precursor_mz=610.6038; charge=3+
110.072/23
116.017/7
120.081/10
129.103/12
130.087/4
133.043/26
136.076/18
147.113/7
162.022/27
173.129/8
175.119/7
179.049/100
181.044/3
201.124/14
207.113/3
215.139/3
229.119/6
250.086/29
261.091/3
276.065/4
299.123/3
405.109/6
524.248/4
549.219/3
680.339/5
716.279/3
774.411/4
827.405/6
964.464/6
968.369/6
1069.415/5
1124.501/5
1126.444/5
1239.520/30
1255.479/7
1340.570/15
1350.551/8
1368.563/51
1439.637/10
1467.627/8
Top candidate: IGTHDGVFHC[Carbamidomethyl]DEVLAC[Carbamidomethyl] [0.99]
PTMs: carbamidomethylation on C10 and carbamidomethylation on C16
Molecular formula: C77H116N22O26S2
Calculated monoisotopic mass: 1828.7873 Da
Bond coverage: 10 of 15
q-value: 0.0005
Neutral mass: 1828.790 Da
Peptide ends: one end was not made by the enzyme
Order not fixed by the main ion series: I1-D5, G6-V7
Peak labels:
110.072/23 <imm(H)>
116.017/7 <?>
120.081/10 <imm(F)>
129.103/12 <?>
130.087/4 <?>
133.043/26 <imm(C(cam))>
136.076/18 <?>
147.113/7 <?>
162.022/27 <?>
173.129/8 <?>
175.119/7 <?>
179.049/100 <y1+>
181.044/3 <?>
201.124/14 <EV-CO internal>
207.113/3 <?>
215.139/3 <?>
229.119/6 <EV internal>
250.086/29 <y2+>
261.091/3 <?>
276.065/4 <C[Carbamidomethyl]D internal>
299.123/3 <?>
405.109/6 <C[Carbamidomethyl]DE internal>
524.248/4 <b5+>
549.219/3 <?>
680.339/5 <b7+>
716.279/3 <?>
774.411/4 <?>
827.405/6 <b8+>
964.464/6 <b9+>
968.369/6 <?>
1069.415/5 <?>
1124.501/5 <b10+>
1126.444/5 <?>
1239.520/30 <b11+>
1255.479/7 <?>
1340.570/15 <a12+>
1350.551/8 <b12-H2O+>
1368.563/51 <b12+>
1439.637/10 <a13+>
1467.627/8 <b13+>

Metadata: The study covers Spodoptera frugiperda and Trichoplusia ni. Conditions of this sample: strain: Sf21; material: cells; extract: tryptic peptides, high pH reversed-phase prefractionated; method: MaxQuant Andromeda peak list, HCD FTMS. The digesting enzyme was trypsin. Fragment m/z values are singly charged equivalents where a charge could be assigned, and as recorded otherwise.